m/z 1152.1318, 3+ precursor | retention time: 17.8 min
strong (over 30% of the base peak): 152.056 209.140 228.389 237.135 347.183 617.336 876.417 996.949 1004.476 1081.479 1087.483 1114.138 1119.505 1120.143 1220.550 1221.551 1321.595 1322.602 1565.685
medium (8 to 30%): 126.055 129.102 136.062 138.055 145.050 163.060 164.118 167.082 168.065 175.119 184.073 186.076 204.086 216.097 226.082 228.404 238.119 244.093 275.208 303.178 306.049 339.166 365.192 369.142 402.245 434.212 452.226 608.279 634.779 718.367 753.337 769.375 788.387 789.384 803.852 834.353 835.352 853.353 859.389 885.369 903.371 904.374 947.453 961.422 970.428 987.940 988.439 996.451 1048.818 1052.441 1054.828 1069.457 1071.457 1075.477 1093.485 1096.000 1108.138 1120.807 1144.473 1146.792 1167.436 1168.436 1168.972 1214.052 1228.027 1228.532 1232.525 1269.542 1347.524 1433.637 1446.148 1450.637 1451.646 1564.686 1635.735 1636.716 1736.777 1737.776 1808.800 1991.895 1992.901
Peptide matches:
1. HVQSS[+79.9663]SKS[+79.9663]PS[+79.9663]PTPSATANETTDGASGDSQVQR	0.50
2. HVQSSS[+79.9663]KS[+79.9663]PS[+79.9663]PTPSATANETTDGASGDSQVQR	0.25
3. HVQSS[+79.9663]SKS[+79.9663]PSPT[+79.9663]PSATANETTDGASGDSQVQR	0.05
4. anything else	0.20
From protein: Tudor and KH domain-containing protein homolog isoform X1 (LOC118271802, A0A9R0EUJ3)
Location: 203-234
Observed mass: 3453.374 Da
Peak identities for the first candidate: 175.12: y1; 209.14: a2; 216.10: int GAS; 237.14: b2; 244.09: int DGA; 303.18: y2; 347.18: b3-H2O; 365.19: b3; 402.25: y3; 434.21: b4-H2O; 452.23: b4; 608.28: b6-H3PO4; 617.34: y5; 789.38: y7; 834.35: b7; 859.39: y8-NH3; 876.42: y8; 903.37: b8-H3PO4; 904.37: b8-H3PO4 13C; 947.45: y9; 987.94: y20-NH3^2; 996.45: y20^2; 996.95: y20^2 13C; 1004.48: y10; 1119.51: y11; 1167.44: b10-H3PO4; 1168.44: b21^2; 1220.55: y12; 1221.55: y12 13C; 1321.60: y13; 1322.60: y13 13C; 1450.64: y14; 1564.69: y15; 1565.69: y15 13C; 1635.74: y16; 1736.78: y17; 1737.78: y17 13C; 1991.90: y20

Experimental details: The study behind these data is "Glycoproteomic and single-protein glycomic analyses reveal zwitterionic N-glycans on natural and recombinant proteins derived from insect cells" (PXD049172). Species listed for the study: Spodoptera frugiperda and Trichoplusia ni. Conditions of this sample: strain: Sf9; material: whole cell lysate; medium: IPL-41 medium without additives; time: 4 days; extract: tryptic glycopeptides, IP-HILIC enriched; fraction: IP-HILIC fraction 37. The protease used was trypsin. Instrument: Orbitrap Exploris 480.